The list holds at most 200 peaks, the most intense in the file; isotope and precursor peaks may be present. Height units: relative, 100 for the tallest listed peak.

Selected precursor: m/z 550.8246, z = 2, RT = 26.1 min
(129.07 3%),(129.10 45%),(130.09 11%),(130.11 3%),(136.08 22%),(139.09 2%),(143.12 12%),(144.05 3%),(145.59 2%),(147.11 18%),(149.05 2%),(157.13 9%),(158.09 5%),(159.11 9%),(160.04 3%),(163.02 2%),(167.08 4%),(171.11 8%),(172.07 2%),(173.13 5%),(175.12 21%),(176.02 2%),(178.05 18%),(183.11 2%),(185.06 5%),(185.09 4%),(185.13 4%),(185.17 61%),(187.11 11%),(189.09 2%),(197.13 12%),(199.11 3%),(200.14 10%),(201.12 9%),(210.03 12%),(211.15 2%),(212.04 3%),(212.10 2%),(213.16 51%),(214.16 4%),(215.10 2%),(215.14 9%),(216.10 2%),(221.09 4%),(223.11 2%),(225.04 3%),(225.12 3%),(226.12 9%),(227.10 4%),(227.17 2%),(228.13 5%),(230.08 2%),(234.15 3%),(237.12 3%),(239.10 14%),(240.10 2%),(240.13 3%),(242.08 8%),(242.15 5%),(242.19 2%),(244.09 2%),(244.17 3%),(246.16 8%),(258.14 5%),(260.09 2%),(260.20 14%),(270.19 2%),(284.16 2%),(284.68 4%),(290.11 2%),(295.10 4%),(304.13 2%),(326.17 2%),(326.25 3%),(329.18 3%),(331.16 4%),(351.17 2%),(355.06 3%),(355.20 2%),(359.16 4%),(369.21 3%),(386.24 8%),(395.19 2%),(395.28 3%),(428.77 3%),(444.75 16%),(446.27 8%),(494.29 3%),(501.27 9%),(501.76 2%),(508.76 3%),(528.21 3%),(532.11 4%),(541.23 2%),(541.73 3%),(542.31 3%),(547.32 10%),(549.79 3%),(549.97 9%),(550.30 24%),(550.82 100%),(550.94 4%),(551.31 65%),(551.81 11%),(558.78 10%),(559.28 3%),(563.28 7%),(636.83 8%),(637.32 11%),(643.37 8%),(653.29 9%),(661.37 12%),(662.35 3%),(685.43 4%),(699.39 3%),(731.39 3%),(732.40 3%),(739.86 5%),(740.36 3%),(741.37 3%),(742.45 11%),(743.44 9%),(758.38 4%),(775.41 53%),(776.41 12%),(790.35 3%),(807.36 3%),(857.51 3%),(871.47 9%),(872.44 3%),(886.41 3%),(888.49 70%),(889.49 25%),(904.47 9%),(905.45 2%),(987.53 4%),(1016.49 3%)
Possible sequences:
1. IVINNTSIAR, probability 99%
Chemical formula: C47H85N15O15 | Calculated monoisotopic mass: 1099.6350 Da | Precursor mass error: -0.3 ppm | Share of listed intensity explained: 32% | Observed mass: 1099.635 Da
Fragment assignments: {"888.49": "y8", "185.17": "a2", "775.41": "y7", "213.16": "b2", "889.49": "y8 iso1", "175.12": "y1", "444.75": "y8^2+", "661.37": "y6", "776.41": "y7 iso1", "547.32": "y5", "871.47": "y8-NH3", "246.16": "y2", "446.27": "y4", "158.09": "y1-NH3", "758.38": "y7-NH3", "214.16": "b2 iso1", "326.25": "b3", "542.31": "precursor-NH3^2+", "494.29": "y9^2+"}

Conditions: Organism of origin: Dictyostelium discoideum. The digest was prepared with trypsin. The fragmentation method was HCD, and the measurements were made on Q Exactive Plus.